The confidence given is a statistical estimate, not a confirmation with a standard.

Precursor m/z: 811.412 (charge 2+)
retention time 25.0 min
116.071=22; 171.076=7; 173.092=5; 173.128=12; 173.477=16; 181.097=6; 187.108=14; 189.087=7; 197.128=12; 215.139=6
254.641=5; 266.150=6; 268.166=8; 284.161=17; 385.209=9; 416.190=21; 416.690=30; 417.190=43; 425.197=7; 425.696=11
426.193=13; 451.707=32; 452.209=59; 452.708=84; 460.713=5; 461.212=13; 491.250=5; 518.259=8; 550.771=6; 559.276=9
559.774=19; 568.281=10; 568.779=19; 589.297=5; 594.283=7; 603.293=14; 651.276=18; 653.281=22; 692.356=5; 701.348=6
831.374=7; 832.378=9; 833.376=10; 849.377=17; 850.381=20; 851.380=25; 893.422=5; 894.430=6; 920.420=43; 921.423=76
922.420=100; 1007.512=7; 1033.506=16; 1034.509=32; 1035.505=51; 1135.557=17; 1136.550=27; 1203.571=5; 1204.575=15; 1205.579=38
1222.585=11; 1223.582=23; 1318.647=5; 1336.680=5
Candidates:
1. (tmt)-TC(cam)C(cam)PTALTSITAP (0.90)
Modifications: a TMT 6/10/11-plex tag on the N-terminus, carbamidomethylation on C2 and carbamidomethylation on C3 | Molecular formula: C65[13C]4H117N16[15N]O23S2 | Calculated mass: 1620.8054 Da | Cleavages seen: 7 of 12 | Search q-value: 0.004 | Source protein: Pherophorin domain-containing protein (CHLRE_17g717850v5, A0A2K3CQ34) | Precursor neutral mass: 1620.809 Da
Fragment ions: 116.071 = y1 | 187.108 = y2 | 491.250 = b2 | 651.276 = b3 | 831.374 = b5-H2O | 849.377 = b5 | 920.420 = b6 | 1033.506 = b7 | 1203.571 = b9-H2O

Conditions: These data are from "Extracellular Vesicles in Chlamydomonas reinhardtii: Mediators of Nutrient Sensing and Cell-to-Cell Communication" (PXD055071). Biological source: Chlamydomonas reinhardtii. Sample details: material: extracellular vesicles from culture medium. The sample was digested using trypsin. Tandem mass spectra were obtained on Orbitrap Fusion by means of HCD fragmentation.